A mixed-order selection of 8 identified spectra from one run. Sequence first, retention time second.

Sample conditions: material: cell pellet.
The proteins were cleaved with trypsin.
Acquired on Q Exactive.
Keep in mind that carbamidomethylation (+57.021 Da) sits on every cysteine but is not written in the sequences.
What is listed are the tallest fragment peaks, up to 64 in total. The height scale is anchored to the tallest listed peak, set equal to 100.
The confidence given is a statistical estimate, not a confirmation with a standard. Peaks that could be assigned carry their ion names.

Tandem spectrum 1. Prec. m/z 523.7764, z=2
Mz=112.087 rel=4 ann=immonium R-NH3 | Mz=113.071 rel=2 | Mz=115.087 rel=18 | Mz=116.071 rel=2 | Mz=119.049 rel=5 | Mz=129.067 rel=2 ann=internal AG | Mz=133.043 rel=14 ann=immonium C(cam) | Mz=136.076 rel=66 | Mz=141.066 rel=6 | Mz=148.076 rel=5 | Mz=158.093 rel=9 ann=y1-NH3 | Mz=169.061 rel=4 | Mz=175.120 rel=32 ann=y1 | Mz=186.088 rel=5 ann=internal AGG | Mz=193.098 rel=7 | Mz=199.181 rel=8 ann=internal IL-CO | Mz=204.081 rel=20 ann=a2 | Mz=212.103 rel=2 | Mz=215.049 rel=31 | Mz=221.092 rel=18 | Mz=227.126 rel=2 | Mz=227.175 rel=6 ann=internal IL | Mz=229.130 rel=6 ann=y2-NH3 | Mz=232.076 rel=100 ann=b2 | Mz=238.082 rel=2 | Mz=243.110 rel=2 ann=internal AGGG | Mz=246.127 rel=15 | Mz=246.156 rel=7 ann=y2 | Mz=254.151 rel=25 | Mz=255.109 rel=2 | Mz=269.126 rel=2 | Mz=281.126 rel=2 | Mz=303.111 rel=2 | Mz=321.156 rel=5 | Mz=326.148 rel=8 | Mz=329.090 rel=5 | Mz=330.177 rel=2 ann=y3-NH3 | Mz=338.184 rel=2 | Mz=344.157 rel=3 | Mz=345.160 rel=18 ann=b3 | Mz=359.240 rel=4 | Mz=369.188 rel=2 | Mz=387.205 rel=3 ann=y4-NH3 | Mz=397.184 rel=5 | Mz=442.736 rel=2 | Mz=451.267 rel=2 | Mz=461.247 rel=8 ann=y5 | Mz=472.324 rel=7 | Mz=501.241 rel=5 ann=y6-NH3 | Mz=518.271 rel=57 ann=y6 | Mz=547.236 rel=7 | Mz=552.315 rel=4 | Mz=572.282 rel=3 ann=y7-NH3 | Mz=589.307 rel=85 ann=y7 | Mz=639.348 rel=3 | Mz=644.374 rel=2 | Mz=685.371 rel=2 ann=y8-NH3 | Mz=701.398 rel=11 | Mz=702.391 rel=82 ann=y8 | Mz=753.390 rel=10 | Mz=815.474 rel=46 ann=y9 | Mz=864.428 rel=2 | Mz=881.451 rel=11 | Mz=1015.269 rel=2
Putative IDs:
1) ACILAGGGTAR, 99%
Likely co-fragmented peptide: YGANSTIYR (2+, m/z 522.76): 221.092 b2, 338.184 y2, 451.267 y3, 552.315 y4, 639.348 y5, 753.390 y6, 881.451 y8
Elution time: 28.4 minutes

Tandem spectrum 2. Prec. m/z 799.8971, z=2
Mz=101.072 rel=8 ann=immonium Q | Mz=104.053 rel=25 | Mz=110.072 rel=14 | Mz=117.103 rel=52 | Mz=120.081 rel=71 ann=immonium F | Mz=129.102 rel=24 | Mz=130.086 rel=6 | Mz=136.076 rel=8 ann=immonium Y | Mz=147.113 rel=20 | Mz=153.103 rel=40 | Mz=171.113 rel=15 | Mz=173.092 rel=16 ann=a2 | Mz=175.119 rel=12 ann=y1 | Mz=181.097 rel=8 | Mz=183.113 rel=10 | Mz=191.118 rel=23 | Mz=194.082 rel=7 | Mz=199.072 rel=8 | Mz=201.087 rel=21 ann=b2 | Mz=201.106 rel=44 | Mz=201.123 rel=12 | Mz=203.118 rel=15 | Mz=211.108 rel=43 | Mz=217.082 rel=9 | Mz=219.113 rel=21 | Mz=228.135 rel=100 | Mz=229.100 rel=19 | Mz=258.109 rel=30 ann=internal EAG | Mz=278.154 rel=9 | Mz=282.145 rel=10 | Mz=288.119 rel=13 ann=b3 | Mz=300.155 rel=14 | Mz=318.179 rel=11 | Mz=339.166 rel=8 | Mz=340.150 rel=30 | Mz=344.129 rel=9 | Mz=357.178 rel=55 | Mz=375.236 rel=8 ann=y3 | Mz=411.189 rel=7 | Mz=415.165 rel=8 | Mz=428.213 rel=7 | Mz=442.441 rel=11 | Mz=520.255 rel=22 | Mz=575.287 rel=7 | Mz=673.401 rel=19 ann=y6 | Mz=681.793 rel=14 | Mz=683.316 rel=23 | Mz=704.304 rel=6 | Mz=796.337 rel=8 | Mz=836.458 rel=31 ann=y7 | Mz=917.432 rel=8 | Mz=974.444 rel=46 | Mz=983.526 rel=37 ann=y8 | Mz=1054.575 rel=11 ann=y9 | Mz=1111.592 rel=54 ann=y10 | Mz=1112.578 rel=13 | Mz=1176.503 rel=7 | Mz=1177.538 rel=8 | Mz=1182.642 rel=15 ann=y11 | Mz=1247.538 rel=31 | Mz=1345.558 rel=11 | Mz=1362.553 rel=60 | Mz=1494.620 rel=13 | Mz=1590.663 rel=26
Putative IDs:
1) AESEAGAFYAVQSLR, 99%
Elution time: 53.5 minutes

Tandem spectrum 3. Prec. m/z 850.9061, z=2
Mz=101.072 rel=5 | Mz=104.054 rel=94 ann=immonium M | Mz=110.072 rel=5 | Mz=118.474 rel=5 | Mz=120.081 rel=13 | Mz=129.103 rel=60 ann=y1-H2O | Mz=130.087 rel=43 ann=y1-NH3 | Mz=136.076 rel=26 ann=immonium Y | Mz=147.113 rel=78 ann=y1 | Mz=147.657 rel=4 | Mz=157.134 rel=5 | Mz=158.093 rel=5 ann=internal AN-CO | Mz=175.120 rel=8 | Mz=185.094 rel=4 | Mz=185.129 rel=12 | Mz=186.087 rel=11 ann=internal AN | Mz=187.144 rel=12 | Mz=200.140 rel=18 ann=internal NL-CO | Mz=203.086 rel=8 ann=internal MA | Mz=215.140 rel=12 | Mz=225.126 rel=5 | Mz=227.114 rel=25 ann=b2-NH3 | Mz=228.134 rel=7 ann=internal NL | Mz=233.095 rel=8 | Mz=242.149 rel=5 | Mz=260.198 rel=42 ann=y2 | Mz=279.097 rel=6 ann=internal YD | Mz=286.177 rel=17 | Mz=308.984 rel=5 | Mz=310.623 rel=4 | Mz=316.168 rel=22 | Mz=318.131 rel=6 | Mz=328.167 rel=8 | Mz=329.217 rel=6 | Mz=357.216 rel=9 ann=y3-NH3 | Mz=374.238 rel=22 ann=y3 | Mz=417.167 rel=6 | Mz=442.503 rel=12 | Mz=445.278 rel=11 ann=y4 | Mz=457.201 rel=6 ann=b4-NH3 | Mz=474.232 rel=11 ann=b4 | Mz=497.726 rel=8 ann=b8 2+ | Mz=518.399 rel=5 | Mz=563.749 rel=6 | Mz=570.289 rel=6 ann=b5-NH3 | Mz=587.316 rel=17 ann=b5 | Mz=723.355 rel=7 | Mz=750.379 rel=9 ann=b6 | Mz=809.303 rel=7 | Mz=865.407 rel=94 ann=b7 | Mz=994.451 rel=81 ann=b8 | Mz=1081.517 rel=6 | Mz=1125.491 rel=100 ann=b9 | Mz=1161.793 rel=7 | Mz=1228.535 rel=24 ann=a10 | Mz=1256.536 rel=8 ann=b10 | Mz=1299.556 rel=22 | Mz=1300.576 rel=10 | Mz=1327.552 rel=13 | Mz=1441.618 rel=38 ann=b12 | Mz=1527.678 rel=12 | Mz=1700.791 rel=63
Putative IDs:
1) SRTEIYDEMMANLK, 99%
Elution time: 54.1 minutes

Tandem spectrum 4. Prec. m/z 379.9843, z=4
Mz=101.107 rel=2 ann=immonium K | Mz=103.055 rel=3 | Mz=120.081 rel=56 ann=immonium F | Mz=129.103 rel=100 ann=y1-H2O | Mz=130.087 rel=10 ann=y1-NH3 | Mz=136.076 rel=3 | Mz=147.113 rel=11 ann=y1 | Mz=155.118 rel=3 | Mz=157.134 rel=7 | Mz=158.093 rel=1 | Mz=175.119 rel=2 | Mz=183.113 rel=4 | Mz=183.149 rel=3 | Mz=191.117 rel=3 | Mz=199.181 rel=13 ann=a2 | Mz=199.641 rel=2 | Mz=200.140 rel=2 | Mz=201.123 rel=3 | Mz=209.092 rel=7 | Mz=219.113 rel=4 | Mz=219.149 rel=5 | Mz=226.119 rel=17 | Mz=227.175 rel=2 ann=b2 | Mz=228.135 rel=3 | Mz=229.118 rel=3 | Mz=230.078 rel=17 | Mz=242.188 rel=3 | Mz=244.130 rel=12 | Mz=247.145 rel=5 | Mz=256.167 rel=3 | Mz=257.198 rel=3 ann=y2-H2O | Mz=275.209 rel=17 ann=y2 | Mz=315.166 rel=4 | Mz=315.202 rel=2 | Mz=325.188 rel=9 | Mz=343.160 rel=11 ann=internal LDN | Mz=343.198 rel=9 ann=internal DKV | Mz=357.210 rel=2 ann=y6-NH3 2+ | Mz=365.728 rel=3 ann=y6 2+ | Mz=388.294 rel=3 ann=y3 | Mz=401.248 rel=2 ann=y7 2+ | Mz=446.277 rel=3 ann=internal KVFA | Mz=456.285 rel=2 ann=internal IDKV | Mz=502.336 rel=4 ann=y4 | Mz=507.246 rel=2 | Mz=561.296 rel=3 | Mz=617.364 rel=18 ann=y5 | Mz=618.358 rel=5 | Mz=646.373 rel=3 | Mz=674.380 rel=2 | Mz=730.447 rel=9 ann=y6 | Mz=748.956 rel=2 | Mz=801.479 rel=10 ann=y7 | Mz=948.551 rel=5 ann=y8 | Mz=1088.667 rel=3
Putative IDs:
1) IIDKVFALDNLKK, 99%
Elution time: 45.3 minutes

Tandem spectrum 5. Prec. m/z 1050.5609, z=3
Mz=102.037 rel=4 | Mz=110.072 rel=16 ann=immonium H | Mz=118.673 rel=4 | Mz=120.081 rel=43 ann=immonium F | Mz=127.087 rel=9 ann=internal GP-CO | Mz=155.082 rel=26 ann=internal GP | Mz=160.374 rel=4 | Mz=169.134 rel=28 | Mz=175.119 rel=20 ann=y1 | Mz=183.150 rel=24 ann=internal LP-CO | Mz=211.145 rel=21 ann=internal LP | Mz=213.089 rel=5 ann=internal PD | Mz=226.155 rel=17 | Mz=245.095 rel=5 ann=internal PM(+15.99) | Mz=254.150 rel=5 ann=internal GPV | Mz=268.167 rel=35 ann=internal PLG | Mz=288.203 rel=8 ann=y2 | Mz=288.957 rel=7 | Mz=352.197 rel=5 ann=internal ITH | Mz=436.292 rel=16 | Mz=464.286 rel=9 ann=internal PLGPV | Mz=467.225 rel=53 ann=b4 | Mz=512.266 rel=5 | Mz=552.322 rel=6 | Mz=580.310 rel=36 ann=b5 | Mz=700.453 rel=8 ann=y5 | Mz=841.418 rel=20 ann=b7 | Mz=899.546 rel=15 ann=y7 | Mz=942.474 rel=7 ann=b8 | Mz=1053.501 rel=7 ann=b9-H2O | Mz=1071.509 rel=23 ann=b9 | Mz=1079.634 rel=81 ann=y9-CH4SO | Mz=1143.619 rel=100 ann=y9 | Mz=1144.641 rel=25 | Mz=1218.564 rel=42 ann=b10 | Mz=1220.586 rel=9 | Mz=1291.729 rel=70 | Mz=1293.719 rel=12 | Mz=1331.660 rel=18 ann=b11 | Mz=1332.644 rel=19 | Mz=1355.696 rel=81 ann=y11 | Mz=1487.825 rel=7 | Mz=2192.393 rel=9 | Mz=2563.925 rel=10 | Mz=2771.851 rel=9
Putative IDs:
1) DITHIFNTEFLPLGPVPDPM(+15.99)QAWLILR, 99%
Elution time: 91.8 minutes

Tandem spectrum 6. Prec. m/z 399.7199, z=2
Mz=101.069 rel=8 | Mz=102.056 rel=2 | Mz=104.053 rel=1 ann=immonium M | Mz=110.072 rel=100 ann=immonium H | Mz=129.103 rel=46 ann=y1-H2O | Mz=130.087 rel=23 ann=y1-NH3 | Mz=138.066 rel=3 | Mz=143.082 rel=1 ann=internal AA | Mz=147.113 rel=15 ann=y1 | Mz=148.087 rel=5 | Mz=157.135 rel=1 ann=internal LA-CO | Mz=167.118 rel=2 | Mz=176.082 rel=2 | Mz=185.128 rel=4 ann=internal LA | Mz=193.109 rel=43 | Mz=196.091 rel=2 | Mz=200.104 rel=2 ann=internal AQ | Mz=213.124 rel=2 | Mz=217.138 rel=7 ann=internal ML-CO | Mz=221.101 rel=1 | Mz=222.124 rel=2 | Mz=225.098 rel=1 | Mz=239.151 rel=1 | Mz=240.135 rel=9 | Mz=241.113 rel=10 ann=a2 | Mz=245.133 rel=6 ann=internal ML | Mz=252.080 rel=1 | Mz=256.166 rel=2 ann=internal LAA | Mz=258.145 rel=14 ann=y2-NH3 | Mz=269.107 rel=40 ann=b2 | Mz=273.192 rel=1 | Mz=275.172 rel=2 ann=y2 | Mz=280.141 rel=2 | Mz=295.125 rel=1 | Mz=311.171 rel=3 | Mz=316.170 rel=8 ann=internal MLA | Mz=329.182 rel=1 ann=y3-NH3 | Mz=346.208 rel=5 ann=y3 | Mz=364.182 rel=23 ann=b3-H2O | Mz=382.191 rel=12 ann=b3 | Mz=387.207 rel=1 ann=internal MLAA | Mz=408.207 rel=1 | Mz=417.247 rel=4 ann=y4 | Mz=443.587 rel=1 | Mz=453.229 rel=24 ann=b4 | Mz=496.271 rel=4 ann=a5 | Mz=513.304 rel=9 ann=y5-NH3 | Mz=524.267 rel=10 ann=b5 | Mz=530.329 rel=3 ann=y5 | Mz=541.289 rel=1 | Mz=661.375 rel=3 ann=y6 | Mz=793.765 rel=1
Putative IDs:
1) HMLAAQK, 99%
Elution time: 15.4 minutes

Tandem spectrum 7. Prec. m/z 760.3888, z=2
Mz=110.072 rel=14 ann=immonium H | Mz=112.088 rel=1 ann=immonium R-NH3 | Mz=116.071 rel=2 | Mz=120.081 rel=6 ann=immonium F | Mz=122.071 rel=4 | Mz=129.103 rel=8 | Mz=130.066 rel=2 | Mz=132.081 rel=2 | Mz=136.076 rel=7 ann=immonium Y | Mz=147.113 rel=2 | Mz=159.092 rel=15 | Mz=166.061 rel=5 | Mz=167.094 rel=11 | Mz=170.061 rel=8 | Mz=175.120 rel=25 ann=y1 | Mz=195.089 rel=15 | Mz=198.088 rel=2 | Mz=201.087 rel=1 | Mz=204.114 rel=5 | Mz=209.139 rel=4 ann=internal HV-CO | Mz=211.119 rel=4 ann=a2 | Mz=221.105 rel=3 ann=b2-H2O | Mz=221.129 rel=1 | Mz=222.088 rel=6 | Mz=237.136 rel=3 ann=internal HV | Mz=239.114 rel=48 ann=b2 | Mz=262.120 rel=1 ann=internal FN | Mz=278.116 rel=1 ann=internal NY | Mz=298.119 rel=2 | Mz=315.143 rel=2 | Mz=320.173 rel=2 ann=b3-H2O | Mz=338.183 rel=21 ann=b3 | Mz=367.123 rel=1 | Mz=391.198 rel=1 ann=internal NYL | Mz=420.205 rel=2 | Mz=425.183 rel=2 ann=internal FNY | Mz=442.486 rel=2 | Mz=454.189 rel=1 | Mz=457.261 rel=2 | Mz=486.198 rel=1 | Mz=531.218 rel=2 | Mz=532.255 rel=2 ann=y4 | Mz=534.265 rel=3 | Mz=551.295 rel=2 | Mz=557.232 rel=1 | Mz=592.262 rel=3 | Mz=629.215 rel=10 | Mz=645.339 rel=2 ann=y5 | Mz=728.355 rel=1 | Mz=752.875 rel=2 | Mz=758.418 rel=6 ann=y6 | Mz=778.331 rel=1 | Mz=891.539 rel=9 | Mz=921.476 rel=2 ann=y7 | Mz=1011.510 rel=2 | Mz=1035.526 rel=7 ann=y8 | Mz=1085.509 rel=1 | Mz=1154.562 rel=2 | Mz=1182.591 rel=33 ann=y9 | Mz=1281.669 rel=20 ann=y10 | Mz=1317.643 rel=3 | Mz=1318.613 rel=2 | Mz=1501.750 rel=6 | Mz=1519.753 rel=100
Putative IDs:
1) THVFNYLLNNER, 99%
Elution time: 46.4 minutes

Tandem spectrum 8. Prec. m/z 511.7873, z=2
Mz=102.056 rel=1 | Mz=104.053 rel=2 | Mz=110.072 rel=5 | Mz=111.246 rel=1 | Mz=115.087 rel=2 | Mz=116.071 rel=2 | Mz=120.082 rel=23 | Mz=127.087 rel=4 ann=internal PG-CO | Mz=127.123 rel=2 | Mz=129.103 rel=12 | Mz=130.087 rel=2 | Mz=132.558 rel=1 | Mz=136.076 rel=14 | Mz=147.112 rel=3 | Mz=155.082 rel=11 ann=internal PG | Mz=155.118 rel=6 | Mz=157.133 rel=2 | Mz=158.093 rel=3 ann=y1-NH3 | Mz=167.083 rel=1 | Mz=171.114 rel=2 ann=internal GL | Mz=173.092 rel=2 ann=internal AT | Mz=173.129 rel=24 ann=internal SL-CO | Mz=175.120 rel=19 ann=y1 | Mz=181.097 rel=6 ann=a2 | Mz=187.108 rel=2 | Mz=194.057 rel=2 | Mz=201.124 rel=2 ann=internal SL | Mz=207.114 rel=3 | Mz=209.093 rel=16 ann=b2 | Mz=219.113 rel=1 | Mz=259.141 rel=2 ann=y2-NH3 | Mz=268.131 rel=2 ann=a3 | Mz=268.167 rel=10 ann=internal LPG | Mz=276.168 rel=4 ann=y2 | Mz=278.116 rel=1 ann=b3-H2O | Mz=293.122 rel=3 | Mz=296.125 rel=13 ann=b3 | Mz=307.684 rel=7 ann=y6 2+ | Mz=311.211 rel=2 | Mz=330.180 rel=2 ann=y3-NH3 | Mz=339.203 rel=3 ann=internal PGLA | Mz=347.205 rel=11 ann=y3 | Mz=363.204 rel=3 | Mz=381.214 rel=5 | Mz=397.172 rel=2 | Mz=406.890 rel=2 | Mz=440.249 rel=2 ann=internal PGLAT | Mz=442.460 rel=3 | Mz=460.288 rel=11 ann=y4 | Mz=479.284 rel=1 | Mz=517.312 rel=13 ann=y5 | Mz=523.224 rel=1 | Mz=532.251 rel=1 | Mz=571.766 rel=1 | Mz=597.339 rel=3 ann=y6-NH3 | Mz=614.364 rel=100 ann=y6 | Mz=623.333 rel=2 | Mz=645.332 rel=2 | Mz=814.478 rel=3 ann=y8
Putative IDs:
1) (-17.03)-QPSLPGLATR, 99%
Elution time: 57.5 minutes